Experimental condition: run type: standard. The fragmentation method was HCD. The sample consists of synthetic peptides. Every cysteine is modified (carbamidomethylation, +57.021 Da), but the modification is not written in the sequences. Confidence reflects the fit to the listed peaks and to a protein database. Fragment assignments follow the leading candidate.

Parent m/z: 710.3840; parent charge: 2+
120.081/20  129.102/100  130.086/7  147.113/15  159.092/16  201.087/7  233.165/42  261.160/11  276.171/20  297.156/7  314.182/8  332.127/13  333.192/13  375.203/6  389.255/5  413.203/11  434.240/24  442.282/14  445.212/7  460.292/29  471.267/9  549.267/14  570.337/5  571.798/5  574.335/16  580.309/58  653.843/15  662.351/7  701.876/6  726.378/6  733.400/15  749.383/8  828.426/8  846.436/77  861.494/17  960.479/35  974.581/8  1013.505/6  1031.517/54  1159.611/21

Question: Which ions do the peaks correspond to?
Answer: 147.11 (y(1) +K) | 333.19 (y(2) +W) | 434.24 (y(3) +T) | 549.27 (y(4) +D) | 662.35 (y(5) +L) | 749.38 (y(6) +S) | 846.44 (y(7) +P) | 960.48 (y(8) +N) | 1031.52 (y(9) +A) | 1159.61 (y(10) +K) | 580.31 (y(10)^2) | 653.84 (y(11)^2 +F) | 261.16 (b(2) +LF) | 389.26 (b(3) +K) | 460.29 (b(4) +A) | 574.34 (b(5) +N) | 129.10 (y(1)-H2O) | 130.09 (y(1)-NH3) | 828.43 (y(7)-H2O) | 1013.51 (y(9)-H2O) | 571.80 (y(10)-NH3^2) | 442.28 (b(4)-H2O) | 233.17 (a(2)) | 701.88 (precursor-NH3^2) | 276.17 (int(FK)) | 314.18 (int(KAN)) | 413.20 (int(PSLD)) | 120.08 (imm F) | 159.09 (imm W)

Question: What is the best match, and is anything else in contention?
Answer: LFKANPSLDTWK (confident, 99%)